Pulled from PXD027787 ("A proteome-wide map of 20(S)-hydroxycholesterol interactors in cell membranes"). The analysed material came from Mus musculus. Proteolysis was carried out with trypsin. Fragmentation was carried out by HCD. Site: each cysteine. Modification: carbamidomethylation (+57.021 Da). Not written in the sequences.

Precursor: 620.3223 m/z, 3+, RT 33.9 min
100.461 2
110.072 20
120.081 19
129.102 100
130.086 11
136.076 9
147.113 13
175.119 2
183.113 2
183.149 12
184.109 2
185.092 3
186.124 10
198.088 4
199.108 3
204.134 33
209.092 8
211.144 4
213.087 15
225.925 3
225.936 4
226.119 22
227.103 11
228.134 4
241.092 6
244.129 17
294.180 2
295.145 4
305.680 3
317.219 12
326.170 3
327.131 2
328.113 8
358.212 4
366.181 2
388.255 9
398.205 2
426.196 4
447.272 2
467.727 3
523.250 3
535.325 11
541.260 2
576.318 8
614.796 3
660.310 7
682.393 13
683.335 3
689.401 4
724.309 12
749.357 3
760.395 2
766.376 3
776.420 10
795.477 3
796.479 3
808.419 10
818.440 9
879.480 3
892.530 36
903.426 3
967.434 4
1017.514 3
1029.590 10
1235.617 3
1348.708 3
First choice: KDPDINM(ox)HPLFFALGK
How sure: 0.99
Other possibilities: none close
Share of listed intensity explained: 81% | Residues whose order the peaks leave open: K1-D2, P3-N6
Explained peaks: 110.072 [immonium H]; 120.081 [immonium F]; 129.102 [y_1-18]; 130.086 [y_1-17]; 147.113 [y_1]; 183.149 [internal PL-28]; 185.092 [internal DP-28]; 186.124 [y_2-18]; 204.134 [y_2]; 211.144 [internal PL]; 213.087 [internal DP]; 226.119 [b_2-18]; 227.103 [b_2-17]; 228.134 [internal IN]; 244.129 [b_2]; 295.145 [internal FF]; 317.219 [y_3]; 326.170 [internal PDI]; 328.113 [internal DPD]; 358.212 [internal PLF]; 366.181 [internal FFA]; 388.255 [y_4]; 535.325 [y_5]; 576.318 [internal PLFFA]; 682.393 [y_6]; 683.335 [b_6]; 689.401 [internal PLFFAL]; 724.309 [internal PDINM(ox)H]; 766.376 [b_7-64]; 776.420 [y_14-64^2+]; 795.477 [y_7]; 808.419 [y_14^2+]; 892.530 [y_8]; 903.426 [b_8-64]; 967.434 [b_8]; 1029.590 [y_9]